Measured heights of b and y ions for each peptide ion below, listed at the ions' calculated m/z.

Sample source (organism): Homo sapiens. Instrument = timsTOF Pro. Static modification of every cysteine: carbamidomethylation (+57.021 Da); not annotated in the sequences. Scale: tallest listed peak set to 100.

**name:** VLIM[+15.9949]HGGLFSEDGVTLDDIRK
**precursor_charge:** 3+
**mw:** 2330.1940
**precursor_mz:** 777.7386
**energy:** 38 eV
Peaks
213.160, int 57 b2
303.214, int 35 y2
326.244, int 36 b3
334.183, int 6 b6^2
416.298, int 77 y3
419.236, int 32 b8^2
430.745, int 100 y7^2
473.279, int 28 b4
480.280, int 7 y8^2
492.770, int 49 b9^2
508.790, int 58 y9^2
531.325, int 24 y4
536.286, int 43 b10^2
566.304, int 44 y10^2
600.808, int 46 b11^2
610.338, int 60 b5
630.825, int 54 y11^2
646.352, int 88 y5
658.321, int 49 b12^2
667.360, int 21 b6
674.341, int 38 y12^2
686.832, int 47 b13^2
724.381, int 6 b7
736.366, int 35 b14^2
747.875, int 40 y13^2
759.436, int 74 y6
804.417, int 27 y14^2
837.465, int 31 b8
860.484, int 81 y7
861.439, int 28 y16^2
929.968, int 27 y17^2
959.552, int 15 y8
984.534, int 14 b9
1003.486, int 27 y18^2
1016.573, int 8 y9
1060.028, int 25 y19^2
1071.566, int 31 b10
1116.570, int 30 y20^2
1315.635, int 17 b12
1372.657, int 38 b13
1471.725, int 6 b14

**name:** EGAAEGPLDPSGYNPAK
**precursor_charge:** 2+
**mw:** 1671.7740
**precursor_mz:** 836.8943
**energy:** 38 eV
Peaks
429.246, int 61 y4
458.188, int 81 b5
515.210, int 100 b6
736.362, int 11 y7
833.415, int 87 y8
840.373, int 12 b9
948.442, int 77 y9
1158.579, int 77 y11
1215.600, int 24 y12
1358.586, int 59 b14

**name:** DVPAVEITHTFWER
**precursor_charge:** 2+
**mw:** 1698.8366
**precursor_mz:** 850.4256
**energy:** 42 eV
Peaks
215.103, int 22 b2
304.162, int 60 y2
312.155, int 10 b3
383.193, int 71 b4
482.261, int 56 b5
490.241, int 37 y3
611.304, int 21 b6
637.309, int 65 y4
724.388, int 20 b7
738.357, int 44 y5
825.435, int 5 b8
875.416, int 48 y6
962.494, int 12 b9
976.464, int 100 y7
1063.542, int 12 b10
1089.548, int 43 y8
1218.590, int 58 y9
1317.659, int 32 y10
1388.696, int 28 y11
1485.749, int 11 y12

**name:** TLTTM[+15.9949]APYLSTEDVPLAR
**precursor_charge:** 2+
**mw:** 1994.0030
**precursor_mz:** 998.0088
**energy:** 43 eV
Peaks
246.156, int 72 y2
456.293, int 99 y4
555.361, int 100 y5
564.270, int 76 b5
635.307, int 57 b6
670.388, int 28 y6
732.360, int 11 b7
799.431, int 42 y7
895.423, int 31 b8
900.479, int 49 y8
987.511, int 34 y9
1100.595, int 42 y10
1360.711, int 54 y12
1431.748, int 11 y13
1539.725, int 11 b14

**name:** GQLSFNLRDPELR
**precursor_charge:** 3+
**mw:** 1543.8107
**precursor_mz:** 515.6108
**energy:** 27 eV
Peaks
288.203, int 14 y2
299.171, int 22 b3
393.217, int 36 y6^2
449.759, int 35 y7^2
506.780, int 27 y8^2
514.298, int 32 y4
580.315, int 18 y9^2
623.831, int 100 y10^2
629.315, int 18 b11^2
629.325, int 19 y5
680.373, int 83 y11^2
685.857, int 18 b12^2

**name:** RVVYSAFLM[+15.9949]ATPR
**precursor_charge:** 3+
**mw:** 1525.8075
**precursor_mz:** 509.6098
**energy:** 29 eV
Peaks
256.177, int 11 b2
272.172, int 19 y2
355.245, int 25 b3
373.219, int 39 y3
444.257, int 100 y4
518.309, int 26 b4
591.292, int 58 y5
605.341, int 59 b5
676.378, int 49 b6
704.376, int 46 y6
823.446, int 44 b7
851.444, int 27 y7
936.530, int 16 b8
1083.566, int 18 b9